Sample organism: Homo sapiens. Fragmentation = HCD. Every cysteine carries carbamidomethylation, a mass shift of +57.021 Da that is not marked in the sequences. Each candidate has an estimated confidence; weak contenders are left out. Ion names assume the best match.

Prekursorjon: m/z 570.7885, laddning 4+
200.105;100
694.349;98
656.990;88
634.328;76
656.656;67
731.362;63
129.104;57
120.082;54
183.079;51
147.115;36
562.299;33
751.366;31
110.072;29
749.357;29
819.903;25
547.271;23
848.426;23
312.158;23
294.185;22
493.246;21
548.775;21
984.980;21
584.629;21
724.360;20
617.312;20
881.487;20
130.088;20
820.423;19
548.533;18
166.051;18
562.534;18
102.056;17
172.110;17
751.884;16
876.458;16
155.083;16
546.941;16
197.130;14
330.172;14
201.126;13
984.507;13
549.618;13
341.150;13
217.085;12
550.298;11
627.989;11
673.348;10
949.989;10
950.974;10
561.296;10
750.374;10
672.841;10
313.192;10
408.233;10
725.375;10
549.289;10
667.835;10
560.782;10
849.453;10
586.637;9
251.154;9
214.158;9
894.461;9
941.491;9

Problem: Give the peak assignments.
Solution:
694.349: y17³⁺
656.990: y16³⁺+i
634.328: y5
656.656: y16³⁺
129.104: y1-H2O
120.082: imm. F
147.115: y1
751.366: y12²⁺
110.072: imm. H
749.357: y6
819.903: y13²⁺
848.426: y7
312.158: int(VDP)
294.185: y2
493.246: y8²⁺
584.629: y14³⁺
130.088: y1-NH3
102.056: imm. E
330.172: int(LSE)
549.618: b14³⁺
341.150: int(PEN)
408.233: y3

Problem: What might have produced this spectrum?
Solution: AKLSELHCDKLHVDPENFK
Probability correct: 99%
Also possible: none in contention

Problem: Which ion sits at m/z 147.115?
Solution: m/z 147.115 is labelled y1, which refers to the last residue (K), charge 1+.

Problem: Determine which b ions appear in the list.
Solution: b14.